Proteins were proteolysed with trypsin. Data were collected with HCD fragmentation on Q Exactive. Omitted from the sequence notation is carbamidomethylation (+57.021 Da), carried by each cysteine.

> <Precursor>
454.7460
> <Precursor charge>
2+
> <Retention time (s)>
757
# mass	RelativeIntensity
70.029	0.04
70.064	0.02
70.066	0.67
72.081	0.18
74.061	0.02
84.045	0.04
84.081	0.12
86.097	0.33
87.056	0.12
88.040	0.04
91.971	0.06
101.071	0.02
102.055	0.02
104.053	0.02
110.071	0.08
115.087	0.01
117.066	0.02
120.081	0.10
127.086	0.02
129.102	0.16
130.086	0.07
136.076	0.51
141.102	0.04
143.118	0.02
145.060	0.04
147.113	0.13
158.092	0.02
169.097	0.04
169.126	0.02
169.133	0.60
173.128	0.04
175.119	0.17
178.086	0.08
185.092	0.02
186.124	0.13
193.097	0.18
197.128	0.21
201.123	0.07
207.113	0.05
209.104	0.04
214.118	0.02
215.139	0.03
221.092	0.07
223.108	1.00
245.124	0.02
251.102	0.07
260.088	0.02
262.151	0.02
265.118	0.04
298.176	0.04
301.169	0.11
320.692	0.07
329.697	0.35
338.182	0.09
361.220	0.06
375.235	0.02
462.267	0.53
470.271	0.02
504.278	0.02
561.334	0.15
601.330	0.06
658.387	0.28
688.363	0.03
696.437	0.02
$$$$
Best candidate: SYPVTVSR - 99%
Chemical formula: C40H65N11O13
Monoisotopic mass: 907.4763 Da
Explained intensity: 66%
Neutral mass: 907.477 Da
Explained peaks:
- 175.12: y(1)
- 262.15: y(2)
- 361.22: y(3)
- 462.27: y(4)
- 561.33: y(5)
- 658.39: y(6)
- 329.70: y(6)++
- 251.10: b(2)
- 158.09: y(1)-NH3
- 245.12: y(2)-NH3
- 320.69: y(6)-H2O++
- 223.11: a(2)
- 169.13: internal PV-CO
- 173.13: internal VT-CO
- 197.13: internal PV
- 201.12: internal VT
- 298.18: internal PVT
- 70.07: immonium P
- 72.08: immonium V
- 74.06: immonium T
- 136.08: immonium Y